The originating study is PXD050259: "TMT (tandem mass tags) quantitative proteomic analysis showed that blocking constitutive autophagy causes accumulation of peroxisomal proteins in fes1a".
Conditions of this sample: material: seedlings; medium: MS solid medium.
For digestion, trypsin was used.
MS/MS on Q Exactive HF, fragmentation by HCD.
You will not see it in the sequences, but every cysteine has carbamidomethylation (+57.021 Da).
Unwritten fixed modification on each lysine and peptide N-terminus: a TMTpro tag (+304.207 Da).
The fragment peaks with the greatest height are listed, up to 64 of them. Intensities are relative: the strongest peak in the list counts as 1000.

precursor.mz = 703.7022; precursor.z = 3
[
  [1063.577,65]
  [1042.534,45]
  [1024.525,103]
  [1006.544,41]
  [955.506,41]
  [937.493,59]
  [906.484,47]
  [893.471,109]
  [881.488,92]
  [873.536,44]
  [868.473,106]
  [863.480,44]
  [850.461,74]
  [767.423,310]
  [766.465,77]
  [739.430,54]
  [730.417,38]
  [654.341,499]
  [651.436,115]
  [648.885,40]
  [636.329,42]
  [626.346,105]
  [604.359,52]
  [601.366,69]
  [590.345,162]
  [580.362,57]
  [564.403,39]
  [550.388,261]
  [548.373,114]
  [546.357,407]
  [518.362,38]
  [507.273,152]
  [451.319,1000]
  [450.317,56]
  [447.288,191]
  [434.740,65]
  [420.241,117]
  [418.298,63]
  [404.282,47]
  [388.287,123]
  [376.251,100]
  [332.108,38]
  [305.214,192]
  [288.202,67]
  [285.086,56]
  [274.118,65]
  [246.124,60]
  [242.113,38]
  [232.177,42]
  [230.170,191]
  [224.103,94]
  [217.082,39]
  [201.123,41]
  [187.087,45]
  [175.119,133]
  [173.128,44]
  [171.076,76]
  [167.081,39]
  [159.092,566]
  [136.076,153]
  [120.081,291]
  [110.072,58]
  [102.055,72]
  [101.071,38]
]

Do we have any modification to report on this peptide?
No, none.

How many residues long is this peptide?
13 residues.

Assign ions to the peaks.
451.319 = y1, 550.388 = y2, 651.436 = y3, 766.465 = y4, 881.488 = y5, 420.241 = b1, 507.273 = b2, 654.341 = b3, 767.423 = b4, 868.473 = b5, 955.506 = b6, 1042.534 = b7, 863.480 = y5-H2O, 636.329 = b3-H2O, 850.461 = b5-H2O, 937.493 = b6-H2O, 1024.525 = b7-H2O, 626.346 = a3, 739.430 = a4, 173.128 = TV-CO internal, 201.123 = TV internal, 217.082 = DT internal, 246.124 = SW-CO internal, 274.118 = SW internal, 332.108 = DDT internal, 120.081 = immonium F, 159.092 = immonium W, 305.214 = whole tag

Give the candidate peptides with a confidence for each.
DSFLTSSWDDTVK
Probability: 0.99

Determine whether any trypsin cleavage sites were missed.
None present.

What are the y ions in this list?
y1, y2, y3, y4 and y5.